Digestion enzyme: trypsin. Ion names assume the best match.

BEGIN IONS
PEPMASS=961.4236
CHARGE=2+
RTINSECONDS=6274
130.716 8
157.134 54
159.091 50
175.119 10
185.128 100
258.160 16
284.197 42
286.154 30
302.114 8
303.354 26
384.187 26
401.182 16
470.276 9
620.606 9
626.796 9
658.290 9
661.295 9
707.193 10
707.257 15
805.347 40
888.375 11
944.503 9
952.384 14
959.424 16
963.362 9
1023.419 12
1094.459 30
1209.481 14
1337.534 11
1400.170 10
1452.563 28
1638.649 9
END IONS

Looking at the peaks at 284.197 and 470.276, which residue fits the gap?
Measured gap 186.079 versus residue mass 186.079: a match to tryptophan (W).

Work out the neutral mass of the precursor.
1920.833 Da. Working: subtract the proton mass 1.00728 from the m/z, then multiply by 2.

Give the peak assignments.
384.187 [y(3) +HVE] | 661.295 [y(5) +NY] | 805.347 [y(7) +GS] | 952.384 [y(8) +M[Oxidation]] | 1023.419 [y(9) +A] | 1094.459 [y(10) +A] | 1209.481 [y(11) +D] | 1337.534 [y(12) +Q] | 1452.563 [y(13) +D] | 1638.649 [y(14) +W] | 185.128 [b(2) +AI] | 284.197 [b(3) +V] | 470.276 [b(4) +W] | 959.424 [y(9)-64] | 157.134 [a(2)] | 258.160 [internal-VW-28] | 286.154 [internal-VW] | 302.114 [internal-WD] | 401.182 [internal-VWD] | 159.091 [immonium W]

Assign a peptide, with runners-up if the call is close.
AIVWDQDAAM[Oxidation]GSNYHVE
Certainty: 99%

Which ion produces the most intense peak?
The m/z 185.128 peak is b(2), meaning the first 2 residues (AI), charge 1+.

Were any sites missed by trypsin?
Count: 0.

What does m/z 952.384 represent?
m/z 952.384: y(8), the last 8 residues (MGSNYHVE), charge 1+.